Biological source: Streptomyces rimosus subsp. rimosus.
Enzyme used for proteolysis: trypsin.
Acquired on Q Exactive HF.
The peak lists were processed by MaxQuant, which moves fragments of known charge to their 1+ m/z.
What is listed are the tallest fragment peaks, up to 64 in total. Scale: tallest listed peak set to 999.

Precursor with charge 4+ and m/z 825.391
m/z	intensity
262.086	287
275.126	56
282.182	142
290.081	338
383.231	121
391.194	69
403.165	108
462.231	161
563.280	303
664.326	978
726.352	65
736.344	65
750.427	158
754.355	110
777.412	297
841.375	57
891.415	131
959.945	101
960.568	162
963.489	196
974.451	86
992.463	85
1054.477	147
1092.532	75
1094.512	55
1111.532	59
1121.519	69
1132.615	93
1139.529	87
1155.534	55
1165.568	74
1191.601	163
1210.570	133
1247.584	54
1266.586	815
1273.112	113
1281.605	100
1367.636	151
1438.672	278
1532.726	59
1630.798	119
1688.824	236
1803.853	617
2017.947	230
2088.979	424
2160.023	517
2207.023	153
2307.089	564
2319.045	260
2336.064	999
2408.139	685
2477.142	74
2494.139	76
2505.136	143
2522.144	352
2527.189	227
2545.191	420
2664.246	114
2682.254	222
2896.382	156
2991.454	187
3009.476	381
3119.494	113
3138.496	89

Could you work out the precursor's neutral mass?
Using (m/z − 1.00728) × 4, the mass is 3297.535 Da.

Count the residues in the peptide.
28 amino acid residues.

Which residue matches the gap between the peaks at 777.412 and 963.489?
The step is 186.077; tryptophan (W) has residue mass 186.079 and matches it.

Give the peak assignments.
y3 (391.19), y4 (462.23), y5 (563.28), y6 (664.33), y7 (777.41), y8 (963.49), y9 (1092.53), y10 (1191.60), y13 (1532.73), y14 (1688.82), y15 (1803.85), y16^2 (959.95), y17 (2017.95), y18 (2088.98), y19 (2160.02), y20 (2307.09), y21 (2408.14), y22 (2545.19), y22^2 (1273.11), y23 (2682.25), y25 (2896.38), y26 (3009.48), y27 (3138.50), b2 (290.08), b3 (403.17), b6 (754.36), b7 (891.42), b8 (992.46), b9 (1139.53), b10 (1210.57), b11 (1281.61), b18^2 (1054.48), b19 (2207.02), b19^3 (736.34), b20 (2336.06), b21 (2522.14), y22-H2O (2527.19), y23-H2O (2664.25), y26-H2O (2991.45), b8-H2O (974.45), b9-H2O (1121.52), b20-NH3 (2319.05), b21-NH3 (2505.14), a2 (262.09), a9 (1111.53), a21 (2494.14), internal-HH (275.13)

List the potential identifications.
C(cam)ELTLHHTFAAVDDRPEDVEWITTATDR (almost certain, 99%)